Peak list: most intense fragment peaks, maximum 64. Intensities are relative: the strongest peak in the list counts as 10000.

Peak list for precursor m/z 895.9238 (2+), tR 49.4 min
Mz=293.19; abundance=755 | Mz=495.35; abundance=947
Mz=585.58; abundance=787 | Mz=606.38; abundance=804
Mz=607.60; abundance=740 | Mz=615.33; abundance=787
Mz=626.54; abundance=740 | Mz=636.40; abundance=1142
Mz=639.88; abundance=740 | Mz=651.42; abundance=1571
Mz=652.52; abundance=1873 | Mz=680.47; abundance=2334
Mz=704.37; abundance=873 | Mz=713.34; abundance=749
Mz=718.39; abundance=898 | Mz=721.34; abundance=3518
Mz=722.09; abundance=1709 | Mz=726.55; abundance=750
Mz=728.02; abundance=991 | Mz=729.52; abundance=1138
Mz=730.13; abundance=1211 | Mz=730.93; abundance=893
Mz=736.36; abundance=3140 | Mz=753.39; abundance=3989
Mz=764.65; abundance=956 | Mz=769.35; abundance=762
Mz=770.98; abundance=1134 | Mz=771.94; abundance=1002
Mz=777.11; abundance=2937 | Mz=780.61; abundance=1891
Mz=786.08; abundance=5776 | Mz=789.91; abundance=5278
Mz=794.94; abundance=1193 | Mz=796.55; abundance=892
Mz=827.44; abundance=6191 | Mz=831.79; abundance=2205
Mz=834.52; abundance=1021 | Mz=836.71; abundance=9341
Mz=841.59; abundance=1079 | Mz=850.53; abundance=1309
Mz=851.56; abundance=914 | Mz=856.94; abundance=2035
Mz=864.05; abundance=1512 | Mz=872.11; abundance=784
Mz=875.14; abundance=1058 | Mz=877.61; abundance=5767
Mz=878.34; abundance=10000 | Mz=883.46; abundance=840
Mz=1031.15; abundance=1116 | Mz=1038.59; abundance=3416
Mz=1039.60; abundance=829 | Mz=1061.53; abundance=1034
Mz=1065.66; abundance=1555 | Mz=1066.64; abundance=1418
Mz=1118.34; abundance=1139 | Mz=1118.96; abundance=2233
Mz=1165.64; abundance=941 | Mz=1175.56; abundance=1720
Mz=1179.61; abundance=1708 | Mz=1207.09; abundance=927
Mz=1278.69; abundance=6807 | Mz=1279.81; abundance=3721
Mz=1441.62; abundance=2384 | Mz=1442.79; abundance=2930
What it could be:
- LVSGMQHPGSAGGVYETT (confident)
Modified residues: none | Chemical formula: C76H119N21O27S | Share of listed intensity explained: 45% | Backbone bonds with an ion: 11 of 17 | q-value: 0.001 | Protein match: Protein ERGIC-53 (LMAN1, P49257) | Position in protein: 416-433 | Specificity: one end was not made by the enzyme
Interpreted peaks:
Mz=293.19; abundance=755; ion=? | Mz=495.35; abundance=947; ion=?
Mz=585.58; abundance=787; ion=? | Mz=606.38; abundance=804; ion=?
Mz=607.60; abundance=740; ion=? | Mz=615.33; abundance=787; ion=?
Mz=626.54; abundance=740; ion=? | Mz=636.40; abundance=1142; ion=?
Mz=639.88; abundance=740; ion=b14^2 | Mz=651.42; abundance=1571; ion=y6-H2O
Mz=652.52; abundance=1873; ion=y13^2 | Mz=680.47; abundance=2334; ion=?
Mz=704.37; abundance=873; ion=? | Mz=713.34; abundance=749; ion=?
Mz=718.39; abundance=898; ion=? | Mz=721.34; abundance=3518; ion=b15^2
Mz=722.09; abundance=1709; ion=? | Mz=726.55; abundance=750; ion=y7
Mz=728.02; abundance=991; ion=? | Mz=729.52; abundance=1138; ion=?
Mz=730.13; abundance=1211; ion=? | Mz=730.93; abundance=893; ion=?
Mz=736.36; abundance=3140; ion=b7-NH3 | Mz=753.39; abundance=3989; ion=b7
Mz=764.65; abundance=956; ion=? | Mz=769.35; abundance=762; ion=?
Mz=770.98; abundance=1134; ion=? | Mz=771.94; abundance=1002; ion=?
Mz=777.11; abundance=2937; ion=? | Mz=780.61; abundance=1891; ion=?
Mz=786.08; abundance=5776; ion=b16^2 | Mz=789.91; abundance=5278; ion=y16^2
Mz=794.94; abundance=1193; ion=? | Mz=796.55; abundance=892; ion=?
Mz=827.44; abundance=6191; ion=? | Mz=831.79; abundance=2205; ion=?
Mz=834.52; abundance=1021; ion=? | Mz=836.71; abundance=9341; ion=b17^2
Mz=841.59; abundance=1079; ion=? | Mz=850.53; abundance=1309; ion=b8
Mz=851.56; abundance=914; ion=b8 M+1 | Mz=856.94; abundance=2035; ion=?
Mz=864.05; abundance=1512; ion=? | Mz=872.11; abundance=784; ion=?
Mz=875.14; abundance=1058; ion=? | Mz=877.61; abundance=5767; ion=?
Mz=878.34; abundance=10000; ion=? | Mz=883.46; abundance=840; ion=?
Mz=1031.15; abundance=1116; ion=? | Mz=1038.59; abundance=3416; ion=y11
Mz=1039.60; abundance=829; ion=y11 M+1 | Mz=1061.53; abundance=1034; ion=?
Mz=1065.66; abundance=1555; ion=b11 | Mz=1066.64; abundance=1418; ion=?
Mz=1118.34; abundance=1139; ion=? | Mz=1118.96; abundance=2233; ion=?
Mz=1165.64; abundance=941; ion=? | Mz=1175.56; abundance=1720; ion=y12
Mz=1179.61; abundance=1708; ion=b13 | Mz=1207.09; abundance=927; ion=?
Mz=1278.69; abundance=6807; ion=b14 | Mz=1279.81; abundance=3721; ion=b14 M+1
Mz=1441.62; abundance=2384; ion=b15 | Mz=1442.79; abundance=2930; ion=?

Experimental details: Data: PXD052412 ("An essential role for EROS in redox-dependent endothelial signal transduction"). The biological material was derived from Homo sapiens. Sample details: strain: HUVEC; material: cells. Protease: trypsin. Spectra were acquired by CID fragmentation; the instrument was LTQ Orbitrap Elite. Expect fragment mass errors of up to 0.5 m/z.